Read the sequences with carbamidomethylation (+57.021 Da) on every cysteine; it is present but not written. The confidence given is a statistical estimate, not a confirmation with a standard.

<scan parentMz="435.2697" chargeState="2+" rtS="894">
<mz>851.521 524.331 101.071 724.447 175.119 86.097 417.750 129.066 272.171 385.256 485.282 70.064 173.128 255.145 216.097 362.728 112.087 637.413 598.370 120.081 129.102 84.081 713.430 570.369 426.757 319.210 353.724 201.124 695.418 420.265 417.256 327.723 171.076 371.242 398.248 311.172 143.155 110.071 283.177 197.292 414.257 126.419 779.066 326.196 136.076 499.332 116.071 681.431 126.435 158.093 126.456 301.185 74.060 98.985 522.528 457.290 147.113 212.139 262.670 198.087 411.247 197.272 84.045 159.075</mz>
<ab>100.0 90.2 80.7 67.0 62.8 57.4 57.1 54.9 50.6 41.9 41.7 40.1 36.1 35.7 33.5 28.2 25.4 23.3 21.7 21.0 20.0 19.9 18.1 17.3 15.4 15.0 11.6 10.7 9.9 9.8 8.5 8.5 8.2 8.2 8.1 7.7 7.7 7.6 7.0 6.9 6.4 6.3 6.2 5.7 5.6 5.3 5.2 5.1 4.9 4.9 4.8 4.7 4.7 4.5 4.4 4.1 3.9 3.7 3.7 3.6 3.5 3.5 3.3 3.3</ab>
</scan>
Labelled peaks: 175.12 -> y1 +R, 272.17 -> y2 +P, 385.26 -> y3 +I, 327.72 -> y5++ +IR, 371.24 -> y6++ +S, 129.07 -> b2 +GA, 216.10 -> b3 +S, 485.28 -> b5 +IR, 598.37 -> b6 +I, 695.42 -> b7 +P, 158.09 -> y1-NH3, 255.15 -> y2-NH3, 524.33 -> y4-NH3, 262.67 -> y4-NH3++, 637.41 -> y5-NH3, 319.21 -> y5-NH3++, 724.45 -> y6-NH3, 362.73 -> y6-NH3++, 398.25 -> y7-NH3++, 198.09 -> b3-H2O, 311.17 -> b4-H2O, 101.07 -> a2, 457.29 -> a5, 570.37 -> a6, 426.76 -> parent-NH3++, 159.08 -> AS internal, 173.13 -> SI-CO internal, 201.12 -> SI internal, 70.06 -> immonium P, 86.10 -> immonium L/I, 112.09 -> immonium R-NH3
Proposed peptides:
* GASIRIPR, probability 90%
Chemical formula: C37H68N14O10 | Precursor error: +0.6 ppm | Share of listed intensity explained: 70% | Backbone bonds with an ion: 5 of 7

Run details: This sample is of Sordaria macrospora origin. Proteolytic enzyme: trypsin.